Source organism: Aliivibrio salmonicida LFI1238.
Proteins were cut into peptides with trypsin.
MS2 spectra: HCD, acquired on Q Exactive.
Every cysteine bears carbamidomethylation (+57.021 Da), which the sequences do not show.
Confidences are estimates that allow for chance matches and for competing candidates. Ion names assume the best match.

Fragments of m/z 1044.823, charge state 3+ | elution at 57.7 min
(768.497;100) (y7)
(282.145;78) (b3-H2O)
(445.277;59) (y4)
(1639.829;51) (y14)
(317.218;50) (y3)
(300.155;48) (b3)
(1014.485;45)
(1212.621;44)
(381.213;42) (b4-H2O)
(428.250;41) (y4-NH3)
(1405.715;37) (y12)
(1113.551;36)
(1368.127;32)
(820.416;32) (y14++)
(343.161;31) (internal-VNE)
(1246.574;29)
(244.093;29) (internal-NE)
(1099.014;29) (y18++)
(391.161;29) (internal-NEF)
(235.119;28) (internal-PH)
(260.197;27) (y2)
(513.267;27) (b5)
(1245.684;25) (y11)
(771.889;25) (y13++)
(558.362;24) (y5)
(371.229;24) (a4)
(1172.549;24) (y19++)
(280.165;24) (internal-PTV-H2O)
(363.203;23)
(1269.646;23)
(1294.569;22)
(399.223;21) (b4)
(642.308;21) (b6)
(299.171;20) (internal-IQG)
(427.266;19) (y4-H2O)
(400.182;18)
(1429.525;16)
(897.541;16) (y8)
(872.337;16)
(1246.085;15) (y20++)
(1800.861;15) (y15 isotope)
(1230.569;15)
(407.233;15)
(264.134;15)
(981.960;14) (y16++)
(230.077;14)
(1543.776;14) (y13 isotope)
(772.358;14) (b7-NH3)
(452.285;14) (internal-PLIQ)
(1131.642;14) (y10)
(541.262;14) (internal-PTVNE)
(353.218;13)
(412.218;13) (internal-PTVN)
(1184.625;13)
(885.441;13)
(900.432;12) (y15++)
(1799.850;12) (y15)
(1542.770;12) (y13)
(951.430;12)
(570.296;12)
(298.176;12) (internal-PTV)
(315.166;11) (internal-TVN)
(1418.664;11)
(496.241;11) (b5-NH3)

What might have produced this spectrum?
TPTVNEFFSFYCPHCNSFEPLIQGLK
Chance of being right: 99%

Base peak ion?
That's y7 at m/z 768.497, in other words the last 7 residues (PLIQGLK), charge 1+.

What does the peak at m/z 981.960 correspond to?
That peak, m/z 981.960, is y16++: the last 16 residues (YCPHCNSFEPLIQGLK), charge 2+.

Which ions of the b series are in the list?
b3, b4, b5 and b6.